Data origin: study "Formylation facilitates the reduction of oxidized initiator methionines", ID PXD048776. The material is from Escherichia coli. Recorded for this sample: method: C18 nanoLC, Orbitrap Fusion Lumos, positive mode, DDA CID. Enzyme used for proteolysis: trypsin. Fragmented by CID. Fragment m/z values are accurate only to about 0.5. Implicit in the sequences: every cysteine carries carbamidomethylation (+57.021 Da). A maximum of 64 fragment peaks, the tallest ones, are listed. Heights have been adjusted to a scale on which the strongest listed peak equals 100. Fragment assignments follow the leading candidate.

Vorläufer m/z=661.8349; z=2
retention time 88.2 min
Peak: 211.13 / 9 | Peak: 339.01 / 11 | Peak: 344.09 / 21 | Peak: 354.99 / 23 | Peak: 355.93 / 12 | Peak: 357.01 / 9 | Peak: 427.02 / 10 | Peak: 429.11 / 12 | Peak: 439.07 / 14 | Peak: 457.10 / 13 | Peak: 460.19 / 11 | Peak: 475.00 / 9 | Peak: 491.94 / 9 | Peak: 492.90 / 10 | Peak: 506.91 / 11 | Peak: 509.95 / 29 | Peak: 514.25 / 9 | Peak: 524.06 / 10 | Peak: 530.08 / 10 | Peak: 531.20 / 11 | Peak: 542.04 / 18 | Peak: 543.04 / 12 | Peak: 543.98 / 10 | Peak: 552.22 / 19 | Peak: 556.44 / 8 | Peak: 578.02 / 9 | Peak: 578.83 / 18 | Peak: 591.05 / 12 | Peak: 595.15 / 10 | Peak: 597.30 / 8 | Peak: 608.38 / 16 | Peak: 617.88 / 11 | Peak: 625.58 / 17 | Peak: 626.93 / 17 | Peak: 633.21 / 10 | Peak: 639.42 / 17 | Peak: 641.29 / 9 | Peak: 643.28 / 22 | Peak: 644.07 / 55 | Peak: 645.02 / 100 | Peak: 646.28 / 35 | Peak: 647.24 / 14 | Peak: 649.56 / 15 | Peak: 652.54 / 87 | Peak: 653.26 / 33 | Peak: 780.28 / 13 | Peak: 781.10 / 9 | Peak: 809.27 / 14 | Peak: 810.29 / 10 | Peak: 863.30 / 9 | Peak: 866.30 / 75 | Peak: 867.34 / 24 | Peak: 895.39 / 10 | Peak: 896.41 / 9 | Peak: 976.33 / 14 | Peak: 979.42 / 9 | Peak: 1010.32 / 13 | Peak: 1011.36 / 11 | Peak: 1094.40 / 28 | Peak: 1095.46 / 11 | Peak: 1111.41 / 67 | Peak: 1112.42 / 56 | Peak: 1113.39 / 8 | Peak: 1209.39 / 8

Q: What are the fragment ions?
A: 460.19 y4 | 646.28 y5 | 809.27 y6 | 866.30 y7 | 979.42 y8 | 1094.40 y9 | 1209.39 y10 | 344.09 b3 | 457.10 b4 | 514.25 b5 | 863.30 b7 | 976.33 b8 | 439.07 b4-H2O | 429.11 a4 | 652.54 precursor-H2O 2+ | 647.24 y5 13C | 867.34 y7 13C | 1095.46 y9 13C

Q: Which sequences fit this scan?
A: IDDLGYWLAEK (confidence 99%)

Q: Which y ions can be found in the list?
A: y4, y5, y6, y7, y8, y9 and y10.

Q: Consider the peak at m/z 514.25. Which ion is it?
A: mz=514.25; ion=b5; description=the first 5 residues (IDDLG), charge 1+

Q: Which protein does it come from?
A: Inner membrane protein YedI (yedI, P46125), residues 199 to 209.

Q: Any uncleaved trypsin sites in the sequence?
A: Zero.